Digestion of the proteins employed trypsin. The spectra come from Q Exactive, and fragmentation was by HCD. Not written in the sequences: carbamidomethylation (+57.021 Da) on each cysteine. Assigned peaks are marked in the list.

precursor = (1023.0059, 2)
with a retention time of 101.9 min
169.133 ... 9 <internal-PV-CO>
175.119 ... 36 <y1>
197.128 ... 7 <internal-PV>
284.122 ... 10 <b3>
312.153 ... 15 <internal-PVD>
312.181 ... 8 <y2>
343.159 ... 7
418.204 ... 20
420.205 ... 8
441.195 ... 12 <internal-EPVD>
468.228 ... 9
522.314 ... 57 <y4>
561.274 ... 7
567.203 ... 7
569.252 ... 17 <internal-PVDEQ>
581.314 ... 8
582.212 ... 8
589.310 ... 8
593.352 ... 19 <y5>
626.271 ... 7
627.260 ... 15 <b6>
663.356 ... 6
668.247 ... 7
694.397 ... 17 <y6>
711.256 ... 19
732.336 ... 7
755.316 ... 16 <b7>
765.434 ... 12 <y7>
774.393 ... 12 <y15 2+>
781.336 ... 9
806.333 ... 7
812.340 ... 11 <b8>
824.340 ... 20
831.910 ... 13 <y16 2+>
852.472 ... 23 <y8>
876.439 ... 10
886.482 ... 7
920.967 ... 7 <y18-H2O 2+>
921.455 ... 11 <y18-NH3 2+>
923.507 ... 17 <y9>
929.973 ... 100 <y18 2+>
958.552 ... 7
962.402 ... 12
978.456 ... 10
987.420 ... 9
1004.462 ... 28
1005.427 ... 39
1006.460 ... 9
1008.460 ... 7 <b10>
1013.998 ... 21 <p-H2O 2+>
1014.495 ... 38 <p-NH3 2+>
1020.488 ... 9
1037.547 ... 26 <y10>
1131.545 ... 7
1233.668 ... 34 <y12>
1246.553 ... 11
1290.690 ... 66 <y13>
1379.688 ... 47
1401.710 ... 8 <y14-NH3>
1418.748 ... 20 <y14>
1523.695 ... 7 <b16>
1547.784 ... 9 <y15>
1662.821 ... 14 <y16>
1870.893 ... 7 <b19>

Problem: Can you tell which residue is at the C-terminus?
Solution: Arginine, i.e. R.

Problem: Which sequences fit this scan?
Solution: GEPVDEQGPVNASATAPIHR, probability 0.99

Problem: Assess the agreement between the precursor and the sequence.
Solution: theoretical_mz=1023.0060; error=-0.1 ppm.

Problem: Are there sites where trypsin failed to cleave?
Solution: It has none.

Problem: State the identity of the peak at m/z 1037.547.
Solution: m/z 1037.547 is labelled y10, which refers to the last 10 residues (NASATAPIHR), charge 1+.